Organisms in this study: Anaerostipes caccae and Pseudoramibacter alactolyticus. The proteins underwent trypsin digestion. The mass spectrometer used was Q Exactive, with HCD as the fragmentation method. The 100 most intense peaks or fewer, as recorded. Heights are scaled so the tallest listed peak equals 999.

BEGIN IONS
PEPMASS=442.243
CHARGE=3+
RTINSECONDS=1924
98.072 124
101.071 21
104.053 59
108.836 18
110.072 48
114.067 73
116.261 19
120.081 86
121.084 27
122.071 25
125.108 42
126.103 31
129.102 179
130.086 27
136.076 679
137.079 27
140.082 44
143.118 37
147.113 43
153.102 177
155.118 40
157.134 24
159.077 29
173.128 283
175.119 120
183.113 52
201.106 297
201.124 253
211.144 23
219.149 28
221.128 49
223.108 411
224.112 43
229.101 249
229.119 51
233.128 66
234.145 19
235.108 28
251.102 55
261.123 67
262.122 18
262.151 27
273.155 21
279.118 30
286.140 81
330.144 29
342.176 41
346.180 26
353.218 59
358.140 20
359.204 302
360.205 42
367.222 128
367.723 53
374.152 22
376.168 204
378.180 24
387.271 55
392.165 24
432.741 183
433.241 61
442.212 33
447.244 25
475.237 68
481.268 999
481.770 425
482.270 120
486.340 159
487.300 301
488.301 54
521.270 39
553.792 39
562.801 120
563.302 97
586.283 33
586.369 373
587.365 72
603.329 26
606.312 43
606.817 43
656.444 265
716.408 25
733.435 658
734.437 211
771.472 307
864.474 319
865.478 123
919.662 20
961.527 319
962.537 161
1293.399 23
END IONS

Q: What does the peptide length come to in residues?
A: 11 amino acid residues.

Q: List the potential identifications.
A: {"LSYPMFVKPSR": "confident"}

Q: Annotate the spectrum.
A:
  175.119 y1
  262.151 y2
  359.204 y3
  487.300 y4
  586.369 y5
  733.435 y6
  367.222 y6 2+
  864.474 y7
  432.741 y7 2+
  961.527 y8
  481.268 y8 2+
  562.801 y9 2+
  606.312 y10 2+
  201.124 b2
  342.176 y3-NH3
  716.408 y6-NH3
  553.792 y9-H2O 2+
  183.113 b2-H2O
  346.180 b3-H2O
  173.128 a2
  201.106 internal PM-CO
  223.108 internal SY-CO
  229.101 internal PM
  233.128 internal YP-CO
  251.102 internal SY
  261.123 internal YP
  279.118 internal MF
  376.168 internal PMF
  392.165 internal YPM
  475.237 internal PMFV
  603.329 internal PMFVK
  104.053 M immonium
  120.081 F immonium
  136.076 Y immonium
  137.079 Y immonium 13C
  224.112 internal SY-CO 13C
  360.205 y3 13C
  367.723 y6 2+ 13C
  433.241 y7 2+ 13C
  481.770 y8 2+ 13C
  482.270 y8 2+ 13C2
  488.301 y4 13C
  563.302 y9 2+ 13C
  606.817 y10 2+ 13C
  734.437 y6 13C
  865.478 y7 13C
  962.537 y8 13C

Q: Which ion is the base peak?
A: The ion y8 2+ accounts for m/z 481.268: the last 8 residues (PMFVKPSR), charge 2+.

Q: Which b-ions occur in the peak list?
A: b2.